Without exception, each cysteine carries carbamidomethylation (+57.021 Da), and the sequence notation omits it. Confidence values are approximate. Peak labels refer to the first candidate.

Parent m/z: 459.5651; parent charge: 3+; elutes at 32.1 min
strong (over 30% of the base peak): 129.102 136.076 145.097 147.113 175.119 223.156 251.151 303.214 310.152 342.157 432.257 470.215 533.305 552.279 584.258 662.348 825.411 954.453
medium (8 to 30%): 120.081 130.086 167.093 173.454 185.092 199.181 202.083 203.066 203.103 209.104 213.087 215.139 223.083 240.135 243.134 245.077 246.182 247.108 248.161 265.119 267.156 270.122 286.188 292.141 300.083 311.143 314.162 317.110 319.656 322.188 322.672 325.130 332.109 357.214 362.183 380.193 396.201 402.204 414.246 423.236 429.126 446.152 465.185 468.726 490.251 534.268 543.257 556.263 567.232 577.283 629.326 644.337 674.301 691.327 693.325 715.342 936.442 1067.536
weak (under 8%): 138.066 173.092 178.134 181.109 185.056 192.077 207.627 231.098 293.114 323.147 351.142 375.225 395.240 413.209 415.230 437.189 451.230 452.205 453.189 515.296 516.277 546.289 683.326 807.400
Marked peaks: y1 175.119 | y2 303.214 | y3 432.257 | y4 533.305 | y4++ 267.156 | y5 662.348 | y6 825.411 | y6++ 413.209 | y7 954.453 | y8 1067.536 | y8++ 534.268 | y9+++ 402.204 | b2 173.092 | b3 310.152 | b4 423.236 | b5 552.279 | b6 715.342 | y2-NH3 286.188 | y3-H2O 414.246 | y3-NH3 415.230 | y3-H2O++ 207.627 | y4-H2O 515.296 | y4-NH3 516.277 | y5-H2O 644.337 | y5-H2O++ 322.672 | y6-H2O 807.400 | y7-H2O 936.442 | y7-H2O++ 468.726 | b3-H2O 292.141 | a2 145.097 | a4 395.240 | int. AH-CO 181.109 | int. ET-CO 203.103 | int. AH 209.104 | int. ET-H2O 213.087 | int. IE-CO 215.139 | int. HI-CO 223.156 | int. ET 231.098 | int. IE 243.134 | int. HI 251.151 | int. EY-CO 265.119 | int. EY 293.114 | int. AHI 322.188 | int. HIE-H2O 362.183 | int. HIE 380.193 | int. AHIE 451.230 | int. HIEY 543.257 | imm(Y) 136.076
Proposed peptide: TAHIEYETEKR 0.99
Modifications: none
Molecular formula: C59H93N17O21
Calculated mass: 1375.6732 Da
Error: +0.2 ppm
Matched intensity: 56%
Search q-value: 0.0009
Source protein: Elongation factor Tu (tuf, Q8R603)
Residues: 65-75
Precursor neutral mass: 1375.673 Da
Peptide ends: one end was not made by the enzyme
Stretches of unproven order: T1-A2

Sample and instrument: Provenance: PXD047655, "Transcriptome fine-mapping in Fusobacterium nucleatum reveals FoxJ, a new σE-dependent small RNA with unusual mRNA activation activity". Species sampled: Fusobacterium nucleatum subsp. nucleatum ATCC 23726. Recorded for this sample: strain: ATCC 23726; material: cells; genome: NZ_CP028109.1. The proteins had been digested by trypsin. Acquisition details: instrument Orbitrap Fusion, fragmentation HCD.